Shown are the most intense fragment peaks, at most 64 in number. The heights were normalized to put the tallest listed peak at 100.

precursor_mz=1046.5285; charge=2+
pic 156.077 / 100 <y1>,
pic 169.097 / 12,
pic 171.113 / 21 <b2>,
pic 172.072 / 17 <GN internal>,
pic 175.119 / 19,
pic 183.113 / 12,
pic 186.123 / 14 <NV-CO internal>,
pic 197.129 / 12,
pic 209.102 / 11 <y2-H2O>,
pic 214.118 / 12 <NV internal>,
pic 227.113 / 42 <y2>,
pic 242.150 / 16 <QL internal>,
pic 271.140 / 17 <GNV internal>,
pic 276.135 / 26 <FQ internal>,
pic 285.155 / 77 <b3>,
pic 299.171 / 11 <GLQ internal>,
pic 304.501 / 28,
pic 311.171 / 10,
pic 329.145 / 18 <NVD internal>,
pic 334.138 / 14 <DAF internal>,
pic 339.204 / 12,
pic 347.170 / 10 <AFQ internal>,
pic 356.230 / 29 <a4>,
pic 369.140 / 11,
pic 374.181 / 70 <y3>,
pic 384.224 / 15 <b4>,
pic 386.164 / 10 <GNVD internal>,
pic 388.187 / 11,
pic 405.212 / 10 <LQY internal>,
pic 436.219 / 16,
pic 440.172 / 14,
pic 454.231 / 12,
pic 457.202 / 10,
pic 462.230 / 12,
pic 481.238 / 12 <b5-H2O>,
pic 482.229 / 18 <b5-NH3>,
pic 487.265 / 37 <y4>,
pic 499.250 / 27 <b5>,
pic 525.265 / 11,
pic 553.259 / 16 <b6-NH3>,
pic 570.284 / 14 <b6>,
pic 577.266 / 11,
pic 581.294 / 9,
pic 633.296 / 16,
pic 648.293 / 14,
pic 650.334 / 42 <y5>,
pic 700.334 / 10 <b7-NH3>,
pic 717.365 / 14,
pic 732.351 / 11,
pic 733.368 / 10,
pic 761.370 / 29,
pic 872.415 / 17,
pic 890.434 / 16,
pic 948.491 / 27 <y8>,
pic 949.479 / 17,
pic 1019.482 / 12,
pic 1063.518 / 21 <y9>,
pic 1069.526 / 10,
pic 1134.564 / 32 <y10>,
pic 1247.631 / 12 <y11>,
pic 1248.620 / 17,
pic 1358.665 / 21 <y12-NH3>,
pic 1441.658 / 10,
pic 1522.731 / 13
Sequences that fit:
* LGNVDAFQLADGLQYIFAH	high, 99%
Theoretical neutral mass: 2091.0425 Da | Matched intensity: 66% | Cleavages seen: 14 of 18 | Source protein: Pre-mRNA-processing-splicing factor 8 (PRPF8, Q6P2Q9) | Neutral mass: 2091.042 Da

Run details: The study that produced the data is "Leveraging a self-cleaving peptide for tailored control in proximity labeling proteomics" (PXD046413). Sample source (organism): Homo sapiens. Recorded for this sample: material: cells; extract: streptavidin pull-down of biotinylated proteins. The digesting enzyme was trypsin. MS used: Q Exactive HF. The software merged each recognised isotope cluster into one peak at charge 1.